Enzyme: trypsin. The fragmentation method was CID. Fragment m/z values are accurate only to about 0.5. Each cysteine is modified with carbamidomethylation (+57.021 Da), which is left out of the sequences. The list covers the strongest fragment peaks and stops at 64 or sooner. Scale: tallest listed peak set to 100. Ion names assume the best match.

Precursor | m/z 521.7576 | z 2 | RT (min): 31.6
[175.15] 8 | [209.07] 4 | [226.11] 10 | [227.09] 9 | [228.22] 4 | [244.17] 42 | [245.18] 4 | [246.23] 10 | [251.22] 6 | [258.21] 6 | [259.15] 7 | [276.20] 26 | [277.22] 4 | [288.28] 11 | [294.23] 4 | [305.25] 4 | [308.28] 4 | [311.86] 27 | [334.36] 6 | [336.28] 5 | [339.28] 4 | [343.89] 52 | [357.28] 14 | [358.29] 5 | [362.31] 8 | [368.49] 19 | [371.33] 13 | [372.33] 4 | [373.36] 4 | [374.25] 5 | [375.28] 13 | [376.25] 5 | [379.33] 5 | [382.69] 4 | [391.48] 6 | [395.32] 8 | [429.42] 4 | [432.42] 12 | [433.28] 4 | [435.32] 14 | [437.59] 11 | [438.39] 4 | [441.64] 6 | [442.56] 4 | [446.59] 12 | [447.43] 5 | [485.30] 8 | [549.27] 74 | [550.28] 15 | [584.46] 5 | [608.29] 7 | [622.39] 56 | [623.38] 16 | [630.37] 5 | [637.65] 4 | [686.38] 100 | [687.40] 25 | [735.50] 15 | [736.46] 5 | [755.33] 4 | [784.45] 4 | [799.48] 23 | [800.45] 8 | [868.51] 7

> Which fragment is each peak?
175.15 [y1]; 226.11 [b2-H2O]; 244.17 [b2]; 288.28 [y2]; 339.28 [b3-H2O]; 343.89 [y5^2]; 357.28 [b3]; 358.29 [b3+i]; 435.32 [y3]; 549.27 [y4]; 550.28 [y4+i]; 608.29 [b5]; 686.38 [y5]; 687.40 [y5+i]; 755.33 [b6]; 799.48 [y6]; 800.45 [y6+i]; 868.51 [b7]

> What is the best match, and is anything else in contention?
DQIHNM(+15.99)IR
Conf.: 99%

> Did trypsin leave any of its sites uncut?
Zero.

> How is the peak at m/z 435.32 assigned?
m/z 435.32, ion y3, the last 3 residues (MIR), charge 1+.